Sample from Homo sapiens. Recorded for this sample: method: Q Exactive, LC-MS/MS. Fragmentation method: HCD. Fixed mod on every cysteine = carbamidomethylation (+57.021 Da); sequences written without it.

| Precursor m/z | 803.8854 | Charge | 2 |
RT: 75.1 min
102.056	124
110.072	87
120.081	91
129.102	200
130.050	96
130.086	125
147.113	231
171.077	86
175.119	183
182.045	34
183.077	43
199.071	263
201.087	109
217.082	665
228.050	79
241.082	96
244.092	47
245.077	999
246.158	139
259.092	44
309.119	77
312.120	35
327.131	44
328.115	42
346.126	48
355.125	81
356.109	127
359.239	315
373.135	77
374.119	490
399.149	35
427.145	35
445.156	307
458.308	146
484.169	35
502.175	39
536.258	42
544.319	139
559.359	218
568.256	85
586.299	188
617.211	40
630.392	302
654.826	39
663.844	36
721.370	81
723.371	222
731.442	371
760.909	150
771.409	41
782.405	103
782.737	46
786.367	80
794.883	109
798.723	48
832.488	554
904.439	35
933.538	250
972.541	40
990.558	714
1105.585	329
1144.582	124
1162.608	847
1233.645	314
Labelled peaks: 175.119 y1 +R; 246.158 y2 +A; 359.239 y3 +L; 458.308 y4 +V; 559.359 y5 +T; 630.392 y6 +A; 731.442 y7 +T; 832.488 y8 +T; 933.538 y9 +T; 990.558 y10 +G; 1105.585 y11 +D; 1162.608 y12 +G; 1233.645 y13 +A; 245.077 b2 +N[Deamidated]E; 374.119 b3 +E; 445.156 b4 +A; 502.175 b5 +G; 617.211 b6 +D; 972.541 y10-H2O; 228.050 b2-NH3; 356.109 b3-H2O; 427.145 b4-H2O; 484.169 b5-H2O; 217.082 a2; 346.126 a3; 794.883 parent-H2O(2+); 183.077 internal EA-H2O; 201.087 internal EA; 241.082 internal EE-H2O; 244.092 internal AGD; 259.092 internal EE; 373.135 internal EAGD; 102.056 imm(E)
Likeliest peptide: N[Deamidated]EEAGDGTTTATVLAR (near certain, 99%)
Molecular formula: C64H107N19O29; Matched intensity: 73%; From protein: 60 kDa heat shock protein, mitochondrial (HSPD1, P10809); Position in protein: 106-121; Protein's organism: Homo sapiens; Observed mass: 1605.756 Da